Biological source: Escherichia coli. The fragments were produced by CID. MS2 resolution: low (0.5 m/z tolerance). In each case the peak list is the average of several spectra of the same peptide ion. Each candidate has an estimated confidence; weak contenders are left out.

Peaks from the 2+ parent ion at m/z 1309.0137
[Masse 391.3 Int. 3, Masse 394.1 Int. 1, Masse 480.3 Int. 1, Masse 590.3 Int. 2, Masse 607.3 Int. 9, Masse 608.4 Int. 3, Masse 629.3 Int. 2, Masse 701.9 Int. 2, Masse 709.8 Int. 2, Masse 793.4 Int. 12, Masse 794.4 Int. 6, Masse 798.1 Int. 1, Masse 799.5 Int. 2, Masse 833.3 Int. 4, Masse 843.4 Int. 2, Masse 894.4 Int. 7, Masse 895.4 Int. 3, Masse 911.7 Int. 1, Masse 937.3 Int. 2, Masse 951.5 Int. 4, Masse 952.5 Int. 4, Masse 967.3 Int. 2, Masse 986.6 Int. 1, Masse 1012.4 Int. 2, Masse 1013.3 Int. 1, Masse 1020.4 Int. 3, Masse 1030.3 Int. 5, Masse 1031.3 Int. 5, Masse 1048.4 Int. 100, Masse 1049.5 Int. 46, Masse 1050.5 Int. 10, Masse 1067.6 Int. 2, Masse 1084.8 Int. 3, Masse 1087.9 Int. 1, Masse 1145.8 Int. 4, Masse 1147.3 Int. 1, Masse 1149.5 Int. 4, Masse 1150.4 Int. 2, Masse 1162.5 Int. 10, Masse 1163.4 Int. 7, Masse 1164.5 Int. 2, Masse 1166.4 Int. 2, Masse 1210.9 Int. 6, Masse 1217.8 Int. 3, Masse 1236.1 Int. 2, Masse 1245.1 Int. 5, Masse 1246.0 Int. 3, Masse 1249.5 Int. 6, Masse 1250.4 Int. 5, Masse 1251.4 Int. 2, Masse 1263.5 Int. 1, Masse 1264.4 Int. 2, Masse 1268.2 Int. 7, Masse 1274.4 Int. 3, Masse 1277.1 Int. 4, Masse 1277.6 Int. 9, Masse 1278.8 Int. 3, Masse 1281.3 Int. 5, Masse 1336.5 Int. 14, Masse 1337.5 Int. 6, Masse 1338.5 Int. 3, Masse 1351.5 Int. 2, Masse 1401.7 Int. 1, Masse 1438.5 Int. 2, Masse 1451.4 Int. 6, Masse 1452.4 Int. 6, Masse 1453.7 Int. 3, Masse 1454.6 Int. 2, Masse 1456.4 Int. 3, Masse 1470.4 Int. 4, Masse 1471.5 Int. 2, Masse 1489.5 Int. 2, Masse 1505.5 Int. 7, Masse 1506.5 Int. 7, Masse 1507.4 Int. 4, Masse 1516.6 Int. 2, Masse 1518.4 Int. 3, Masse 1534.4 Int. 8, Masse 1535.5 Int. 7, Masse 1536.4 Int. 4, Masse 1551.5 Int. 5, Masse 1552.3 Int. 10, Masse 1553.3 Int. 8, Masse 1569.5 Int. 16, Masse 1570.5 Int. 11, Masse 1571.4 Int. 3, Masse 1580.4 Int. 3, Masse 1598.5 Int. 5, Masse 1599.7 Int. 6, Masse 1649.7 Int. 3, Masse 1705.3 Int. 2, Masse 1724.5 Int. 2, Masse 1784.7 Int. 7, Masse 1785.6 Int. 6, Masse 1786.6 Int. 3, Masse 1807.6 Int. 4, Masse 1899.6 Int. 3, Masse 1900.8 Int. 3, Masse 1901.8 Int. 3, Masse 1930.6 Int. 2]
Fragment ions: 391.3: y3, 607.3: y5, 793.4: y6, 894.4: y7, 951.5: y8, 1048.4: y9, 1162.5: y10, 1249.5: y11, 1336.5: y12, 1784.7: y15, 833.3: b8, 1166.4: b10, 1281.3: b11, 1569.5: b14, 1149.5: b10-NH3, 1264.4: b11-NH3, 1438.5: b13-NH3, 1551.5: b14-H2O, 1807.6: b17-NH3, 608.4: y5 13C, 794.4: y6 13C, 895.4: y7 13C, 1049.5: y9 13C, 1150.4: b10-NH3 13C, 1163.4: y10 13C, 1250.4: y11 13C, 1337.5: y12 13C, 1570.5: b14 13C, 1785.6: y15 13C
Putative peptide: GGNM[+15.9949]VDQDWM[+15.9949]DSSNPGTWTDESR (very high, 99%)
Modified residues: oxidation on M4 and oxidation on M10
Elemental formula: C105H153N31O44S2
Backbone bonds with an ion: 11 of 22